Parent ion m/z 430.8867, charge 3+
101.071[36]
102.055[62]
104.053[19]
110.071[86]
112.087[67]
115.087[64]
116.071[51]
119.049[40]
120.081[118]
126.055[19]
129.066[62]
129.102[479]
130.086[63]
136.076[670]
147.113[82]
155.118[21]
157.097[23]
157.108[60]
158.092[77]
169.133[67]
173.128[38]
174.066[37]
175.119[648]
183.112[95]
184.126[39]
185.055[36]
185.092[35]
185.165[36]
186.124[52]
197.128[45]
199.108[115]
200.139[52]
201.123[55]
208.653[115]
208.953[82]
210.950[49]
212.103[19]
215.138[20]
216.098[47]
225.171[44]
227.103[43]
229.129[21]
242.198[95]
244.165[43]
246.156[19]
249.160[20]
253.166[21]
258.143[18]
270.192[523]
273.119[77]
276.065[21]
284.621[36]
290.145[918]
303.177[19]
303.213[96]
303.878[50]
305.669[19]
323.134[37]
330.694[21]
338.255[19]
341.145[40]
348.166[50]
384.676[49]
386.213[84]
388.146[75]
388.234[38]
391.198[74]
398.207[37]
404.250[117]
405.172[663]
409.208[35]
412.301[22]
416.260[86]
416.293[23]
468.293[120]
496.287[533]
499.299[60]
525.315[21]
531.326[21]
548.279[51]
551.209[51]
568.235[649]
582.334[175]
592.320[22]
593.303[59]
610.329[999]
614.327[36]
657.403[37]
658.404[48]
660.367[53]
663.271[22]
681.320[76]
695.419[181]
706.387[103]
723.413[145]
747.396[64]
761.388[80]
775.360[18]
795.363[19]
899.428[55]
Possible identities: {"RLPENLYN(+0.98)DR": 0.99}
Modifications: deamidation on N8; Intensity explained: 68%; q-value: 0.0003; Organism: Homo sapiens; Precursor neutral mass: 1289.638 Da
Peak labels: 102.055 (imm E) | 112.087 (imm R-NH3) | 136.076 (imm Y) | 157.108 (y1-H2O) | 158.092 (y1-NH3) | 175.119 (y1) | 184.126 (b3++) | 199.108 (int. PE-CO) | 227.103 (int. PE) | 242.198 (a2) | 253.166 (b2-NH3) | 270.192 (b2) | 273.119 (y2-NH3) | 284.621 (y4++) | 290.145 (y2) | 305.669 (b5++) | 323.134 (int. PEN-H2O) | 341.145 (int. PEN) | 388.146 (y3-NH3) | 391.198 (int. NLY) | 405.172 (y3) | 468.293 (a4) | 496.287 (b4) | 551.209 (y4-NH3) | 568.235 (y4) | 582.334 (a5) | 592.320 (b5-H2O) | 593.303 (b5-NH3) | 610.329 (b5) | 681.320 (y5) | 695.419 (a6) | 706.387 (b6-NH3) | 723.413 (b6) | 795.363 (y6)

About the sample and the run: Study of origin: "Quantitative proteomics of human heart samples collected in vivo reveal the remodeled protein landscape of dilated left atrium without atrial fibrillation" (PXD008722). The material is from Homo sapiens. Experimental condition: material: right atrium biopsy; clinical group: mitral valve regurgitation; fraction: 11. Cleavage enzyme: trypsin. Peptides were fragmented with HCD and the spectra were recorded on Q Exactive.